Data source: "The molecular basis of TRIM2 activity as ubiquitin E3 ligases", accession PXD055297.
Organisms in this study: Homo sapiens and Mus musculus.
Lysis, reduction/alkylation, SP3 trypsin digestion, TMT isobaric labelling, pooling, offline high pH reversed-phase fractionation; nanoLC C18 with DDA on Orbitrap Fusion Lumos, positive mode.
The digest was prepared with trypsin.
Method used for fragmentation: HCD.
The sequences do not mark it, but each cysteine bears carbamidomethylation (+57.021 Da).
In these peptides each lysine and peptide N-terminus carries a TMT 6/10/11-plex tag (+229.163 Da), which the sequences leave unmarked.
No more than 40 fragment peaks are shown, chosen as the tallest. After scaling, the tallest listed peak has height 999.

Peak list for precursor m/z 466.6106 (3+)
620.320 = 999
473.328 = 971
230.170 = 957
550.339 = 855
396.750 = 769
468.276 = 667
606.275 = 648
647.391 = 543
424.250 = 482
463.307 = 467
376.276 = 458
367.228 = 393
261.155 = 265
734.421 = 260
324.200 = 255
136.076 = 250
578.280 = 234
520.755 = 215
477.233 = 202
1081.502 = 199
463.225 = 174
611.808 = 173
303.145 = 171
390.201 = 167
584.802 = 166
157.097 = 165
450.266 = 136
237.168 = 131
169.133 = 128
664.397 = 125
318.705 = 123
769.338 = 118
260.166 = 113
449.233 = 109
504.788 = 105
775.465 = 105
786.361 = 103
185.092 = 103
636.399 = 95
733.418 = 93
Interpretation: HTPVSPSSK, very high
Calculated monoisotopic mass: 1396.8080 Da; Mass error: +1.4 ppm; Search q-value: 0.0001; Taxon: Mus musculus; Observed mass: 1396.810 Da
Fragment matches:
- 376.276: y1
- 463.307: y2
- 550.339: y3
- 647.391: y4
- 324.200: y4 2+
- 734.421: y5
- 367.228: b1
- 468.276: b2
- 664.397: b4
- 450.266: b2-H2O
- 733.418: b5-H2O
- 636.399: a4
- 230.170: tag ion